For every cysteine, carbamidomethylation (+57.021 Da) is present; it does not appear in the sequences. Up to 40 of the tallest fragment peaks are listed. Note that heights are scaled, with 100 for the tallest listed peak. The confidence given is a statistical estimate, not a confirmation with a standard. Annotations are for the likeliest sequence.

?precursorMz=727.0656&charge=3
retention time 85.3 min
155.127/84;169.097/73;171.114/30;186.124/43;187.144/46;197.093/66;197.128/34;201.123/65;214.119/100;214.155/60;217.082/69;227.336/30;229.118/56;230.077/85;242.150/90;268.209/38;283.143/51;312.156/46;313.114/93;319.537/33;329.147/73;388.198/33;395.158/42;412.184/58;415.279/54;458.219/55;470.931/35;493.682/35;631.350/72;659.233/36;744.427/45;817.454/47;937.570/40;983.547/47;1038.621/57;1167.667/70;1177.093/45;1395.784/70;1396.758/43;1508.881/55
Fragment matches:
155.127: y(1)
268.209: y(2)
415.279: y(3)
631.350: y(5)
744.427: y(6)
937.570: y(8)
1038.621: y(9)
1167.667: y(10)
1395.784: y(12)
1508.881: y(13)
983.547: y(17)²⁺
214.119: b(2)
329.147: b(3)
197.093: b(2)-NH3
412.184: b(4)-H2O
186.124: a(2)
201.123: int ID-CO
214.155: int IQ-CO
217.082: int DT
229.118: int ID
230.077: int ND
242.150: int IQ
Candidate: VNDTIQIDLETGK(+8)ITDFIK(+8)
Chance of being right: 0.99
Formula: C84[13C]12H159N19[15N]4O33
Precursor error: -0.2 ppm
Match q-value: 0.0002
Protein: Small ribosomal subunit protein eS4, X isoform (RPS4X, P62701)
Location: 156-174
Measured neutral mass: 2178.175 Da
Residues whose order the peaks leave open: V1-N2, T4-Q6, D8-L9, G12-K13, T15-D16

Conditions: The sample was sourced from Homo sapiens. Conditions of this sample: strain: HEK293; material: cells; extract: streptavidin pulldown; silac mix: light naive cells vs heavy SBP-tagged eIF4A1-expressing cells. Cleaved with trypsin. Data acquired on Q Exactive.